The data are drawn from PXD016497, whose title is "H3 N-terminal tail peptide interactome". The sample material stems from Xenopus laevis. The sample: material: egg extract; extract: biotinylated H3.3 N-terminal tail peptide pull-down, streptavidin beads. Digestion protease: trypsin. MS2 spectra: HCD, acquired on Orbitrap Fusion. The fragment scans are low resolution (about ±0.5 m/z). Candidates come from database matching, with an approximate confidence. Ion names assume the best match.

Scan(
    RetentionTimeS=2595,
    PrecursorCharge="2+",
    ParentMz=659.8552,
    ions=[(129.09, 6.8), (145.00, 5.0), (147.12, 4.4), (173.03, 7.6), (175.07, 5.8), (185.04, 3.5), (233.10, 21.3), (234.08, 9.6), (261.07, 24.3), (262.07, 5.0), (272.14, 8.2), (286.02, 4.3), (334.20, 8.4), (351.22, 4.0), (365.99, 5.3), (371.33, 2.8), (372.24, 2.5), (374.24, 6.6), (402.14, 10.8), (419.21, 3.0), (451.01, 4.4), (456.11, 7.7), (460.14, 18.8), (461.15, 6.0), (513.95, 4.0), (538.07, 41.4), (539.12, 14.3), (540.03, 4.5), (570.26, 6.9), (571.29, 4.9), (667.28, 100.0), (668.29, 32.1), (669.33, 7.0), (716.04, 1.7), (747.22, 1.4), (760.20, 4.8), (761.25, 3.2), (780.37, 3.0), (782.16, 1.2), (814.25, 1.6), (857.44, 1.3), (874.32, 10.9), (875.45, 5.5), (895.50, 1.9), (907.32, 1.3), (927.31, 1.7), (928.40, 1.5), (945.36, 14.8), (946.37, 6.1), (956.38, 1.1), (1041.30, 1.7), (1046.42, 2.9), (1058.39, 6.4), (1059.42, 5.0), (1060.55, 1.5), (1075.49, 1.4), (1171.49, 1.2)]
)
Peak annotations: 129.09: y1-H2O+, 147.12: y1+, 233.10: a2+, 234.08: y2+, 261.07: b2+, 374.24: b3+, 460.14: y4+, 461.15: y4+ iso1, 570.26: y5-H2O+, 760.20: y7+, 874.32: y8+, 875.45: y8+ iso1, 945.36: y9+, 946.37: y9+ iso1, 1058.39: y10+, 1059.42: y10+ iso1
Sequence: FLIANATQPESK
Est. probability: 0.99
Modified residues: none
Molecular formula: C59H95N15O19
Matched intensity: 33%
Bond coverage: 7 of 11
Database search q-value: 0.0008